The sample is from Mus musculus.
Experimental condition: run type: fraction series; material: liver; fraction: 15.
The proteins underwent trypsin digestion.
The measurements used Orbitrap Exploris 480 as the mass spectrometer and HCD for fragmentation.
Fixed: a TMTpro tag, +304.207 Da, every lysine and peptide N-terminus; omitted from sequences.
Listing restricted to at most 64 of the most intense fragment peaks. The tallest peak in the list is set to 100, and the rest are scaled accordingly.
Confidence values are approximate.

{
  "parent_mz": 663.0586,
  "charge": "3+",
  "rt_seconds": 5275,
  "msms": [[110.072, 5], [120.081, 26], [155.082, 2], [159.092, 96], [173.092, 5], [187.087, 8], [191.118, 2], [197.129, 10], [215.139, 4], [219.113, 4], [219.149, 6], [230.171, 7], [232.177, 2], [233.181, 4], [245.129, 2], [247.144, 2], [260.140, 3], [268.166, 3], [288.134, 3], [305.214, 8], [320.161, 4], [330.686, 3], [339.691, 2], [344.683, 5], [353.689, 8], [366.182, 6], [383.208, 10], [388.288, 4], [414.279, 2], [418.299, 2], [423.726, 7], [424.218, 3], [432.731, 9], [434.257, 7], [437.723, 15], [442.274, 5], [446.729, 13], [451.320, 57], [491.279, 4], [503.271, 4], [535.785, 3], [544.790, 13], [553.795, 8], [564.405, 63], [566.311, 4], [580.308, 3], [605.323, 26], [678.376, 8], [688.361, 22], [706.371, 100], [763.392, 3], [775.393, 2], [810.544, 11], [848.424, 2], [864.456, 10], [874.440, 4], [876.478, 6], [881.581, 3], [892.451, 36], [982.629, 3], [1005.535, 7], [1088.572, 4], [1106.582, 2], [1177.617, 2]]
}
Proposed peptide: EGNTWLTAFVLK 99%
Mods: only the fixed ones
Formula: C81[13C]14H149N17[15N]4O24
Intensity explained: 76%
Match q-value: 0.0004
Precursor neutral mass: 1986.154 Da
Order not shown by the fragments: F9-V10
Ions assigned:
120.081	immonium F
155.082	TA-H2O internal
159.092	immonium W
173.092	TA internal
191.118	AF-CO internal
197.129	LT-H2O internal
215.139	LT internal
219.113	AF internal
219.149	FV-CO internal
247.144	FV internal
260.140	TW-CO internal
288.134	TW internal
305.214	whole tag
320.161	TAF internal
434.257	b1
451.320	y1
491.279	b2
564.405	y2
605.323	b3
678.376	a4
688.361	b4-H2O
706.371	b4
810.544	y4
864.456	a5
874.440	b5-H2O
881.581	y5
892.451	b5
982.629	y6
1005.535	b6
1088.572	b7-H2O
1106.582	b7
1177.617	b8